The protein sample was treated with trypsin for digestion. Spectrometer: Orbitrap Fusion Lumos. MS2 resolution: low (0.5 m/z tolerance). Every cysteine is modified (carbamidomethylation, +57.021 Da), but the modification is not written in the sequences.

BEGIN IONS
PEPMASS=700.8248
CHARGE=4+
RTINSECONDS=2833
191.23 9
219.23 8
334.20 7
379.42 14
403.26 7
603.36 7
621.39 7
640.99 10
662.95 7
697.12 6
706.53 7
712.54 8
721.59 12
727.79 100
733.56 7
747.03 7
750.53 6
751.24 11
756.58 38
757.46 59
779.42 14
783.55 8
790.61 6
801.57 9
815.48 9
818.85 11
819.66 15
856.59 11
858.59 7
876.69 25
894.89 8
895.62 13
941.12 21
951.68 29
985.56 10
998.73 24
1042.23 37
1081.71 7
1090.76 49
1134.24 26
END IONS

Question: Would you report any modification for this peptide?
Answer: No reportable modification.

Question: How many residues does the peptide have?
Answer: 25 amino acid residues.

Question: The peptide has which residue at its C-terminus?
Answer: R, that is, arginine.

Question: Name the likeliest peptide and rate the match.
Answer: FADSLSPSDEDGESYSKEVPEVEKR [99%]

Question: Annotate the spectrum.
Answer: 727.79 -> y19^3+, 757.46 -> y6, 1090.76 -> y19^2+, 756.58 -> y20^3+, 1042.23 -> y18^2+, 1134.24 -> y20^2+, 876.69 -> y15^2+, 998.73 -> y17^2+, 941.12 -> y16^2+, 379.42 -> y6^2+, 721.59 -> y19-H2O^3+, 856.59 -> y7, 818.85 -> y14^2+, 985.56 -> y8, 191.23 -> a2, 219.23 -> b2, 621.39 -> b6, 334.20 -> b3, 603.36 -> b6-H2O, 1081.71 -> y19-H2O^2+, 790.61 -> y13^2+

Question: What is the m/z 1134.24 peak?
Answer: That's y20^2+ at m/z 1134.24, in other words the last 20 residues (SPSDEDGESYSKEVPEVEKR), charge 2+.

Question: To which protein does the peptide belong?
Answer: Proenkephalin-A (PENK, A0A6J0V8T0), residues 236 to 260.